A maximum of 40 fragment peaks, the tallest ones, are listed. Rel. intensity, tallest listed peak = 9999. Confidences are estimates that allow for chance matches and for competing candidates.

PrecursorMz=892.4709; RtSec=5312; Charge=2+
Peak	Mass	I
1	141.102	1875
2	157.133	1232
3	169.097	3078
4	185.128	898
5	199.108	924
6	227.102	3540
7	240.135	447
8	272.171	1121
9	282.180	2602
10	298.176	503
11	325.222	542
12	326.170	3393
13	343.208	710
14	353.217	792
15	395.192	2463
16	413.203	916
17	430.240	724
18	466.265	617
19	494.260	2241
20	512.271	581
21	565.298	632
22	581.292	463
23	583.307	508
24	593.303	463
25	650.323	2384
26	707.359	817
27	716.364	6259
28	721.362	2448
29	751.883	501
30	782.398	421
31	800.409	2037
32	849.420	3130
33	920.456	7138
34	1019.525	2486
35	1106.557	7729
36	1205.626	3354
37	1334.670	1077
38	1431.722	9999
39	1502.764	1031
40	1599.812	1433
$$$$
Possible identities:
  ALPAPEVSVAQAGYSAPR (near certain)
Precursor mass error: +0.4 ppm
Share of listed intensity explained: 97%
Cleavages seen: 15 of 17
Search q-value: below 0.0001
Organism: Pseudomonas aeruginosa
Residues the ladder does not order: A1-L2, P17-R18
Peak identities: 272.171 is y2+; 343.208 is y3+; 430.240 is y4+; 593.303 is y5+; 650.323 is y6+; 721.362 is y7+; 849.420 is y8+; 920.456 is y9+; 1019.525 is y10+; 1106.557 is y11+; 1205.626 is y12+; 1334.670 is y13+; 1431.722 is y14+; 716.364 is y14++; 1502.764 is y15+; 751.883 is y15++; 1599.812 is y16+; 800.409 is y16++; 185.128 is b2+; 282.180 is b3+; 353.217 is b4+; 707.359 is y14-H2O++; 157.133 is a2+; 325.222 is a4+; 141.102 is int(PA-CO); 169.097 is int(PA); 199.108 is int(PE-CO); 227.102 is int(PE); 326.170 is int(PEV); 395.192 is int(PAPE); 413.203 is int(PEVS); 494.260 is int(PAPEV); 512.271 is int(PEVSV); 581.292 is int(PAPEVS); 583.307 is int(PEVSVA)

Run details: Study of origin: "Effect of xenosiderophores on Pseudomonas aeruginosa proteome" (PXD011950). Sample organism: Pseudomonas aeruginosa PAO1. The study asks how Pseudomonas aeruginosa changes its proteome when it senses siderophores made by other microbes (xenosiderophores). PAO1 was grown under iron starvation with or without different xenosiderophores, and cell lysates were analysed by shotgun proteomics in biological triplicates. Recorded for this sample: strain: PAO1; material: cell lysate; medium: iron-starvation medium. Proteins were proteolysed with trypsin. Instrument used: Q Exactive.